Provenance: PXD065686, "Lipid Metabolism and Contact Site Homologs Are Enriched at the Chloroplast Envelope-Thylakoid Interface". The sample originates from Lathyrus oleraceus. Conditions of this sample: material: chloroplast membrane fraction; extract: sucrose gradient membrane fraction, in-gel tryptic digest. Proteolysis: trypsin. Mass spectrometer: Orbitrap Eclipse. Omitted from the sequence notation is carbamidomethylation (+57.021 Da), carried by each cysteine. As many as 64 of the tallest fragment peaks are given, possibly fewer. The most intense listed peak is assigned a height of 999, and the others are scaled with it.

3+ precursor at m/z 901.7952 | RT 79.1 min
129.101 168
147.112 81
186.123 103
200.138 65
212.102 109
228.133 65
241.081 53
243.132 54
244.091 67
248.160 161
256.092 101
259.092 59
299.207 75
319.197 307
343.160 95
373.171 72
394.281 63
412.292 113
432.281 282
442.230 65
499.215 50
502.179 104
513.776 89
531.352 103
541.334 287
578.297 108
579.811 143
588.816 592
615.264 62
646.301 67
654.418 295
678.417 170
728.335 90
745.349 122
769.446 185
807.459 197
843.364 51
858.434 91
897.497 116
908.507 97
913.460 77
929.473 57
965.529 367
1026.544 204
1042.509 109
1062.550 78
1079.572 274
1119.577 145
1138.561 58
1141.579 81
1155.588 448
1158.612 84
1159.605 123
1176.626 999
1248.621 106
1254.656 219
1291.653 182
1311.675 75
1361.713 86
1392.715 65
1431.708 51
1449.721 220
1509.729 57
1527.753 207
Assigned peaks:
- 129.101: y1-H2O+
- 147.112: y1+
- 186.123: int(GK)
- 212.102: int(PN)
- 241.081: int(EE-H2O)
- 243.132: int(LE)
- 244.091: int(DQ)
- 248.160: y2+
- 259.092: int(EE)
- 299.207: b3+
- 319.197: y3+
- 373.171: int(VGTD)
- 394.281: b4-H2O+
- 412.292: b4+
- 432.281: y4+
- 499.215: int(PNGTE)
- 502.179: int(DQEE)
- 513.776: b9++
- 531.352: y5+
- 541.334: b5+
- 578.297: b10++
- 579.811: y11-H2O++
- 588.816: y11++
- 654.418: b6+
- 678.417: y6+
- 769.446: b7+
- 807.459: y7+
- 897.497: b8+
- 908.507: y8+
- 965.529: y9+
- 1026.544: b9+
- 1062.550: y10-NH3+
- 1079.572: y10+
- 1138.561: b10-NH3+
- 1155.588: b10+
- 1158.612: y11-H2O+
- 1159.605: y11-NH3+
- 1176.626: y11+
- 1254.656: b11+
- 1291.653: y12+
- 1311.675: b12+
- 1431.708: y14-H2O+
- 1449.721: y14+
- 1509.729: b14-H2O+
- 1527.753: b14+
ID: LGKLEIDQEEVGTDPNGTEFVIATK (confidence 99%)
Calculated mass: 2702.3651 Da; Precursor mass error: -0.5 ppm; Intensity explained: 83%; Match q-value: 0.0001; From protein: PPIase cyclophilin-type domain-containing protein (KIW84_041491, A0A9D4XD10); Protein's organism: Pisum sativum; Neutral mass: 2702.364 Da; Stretches of unproven order: L1-K3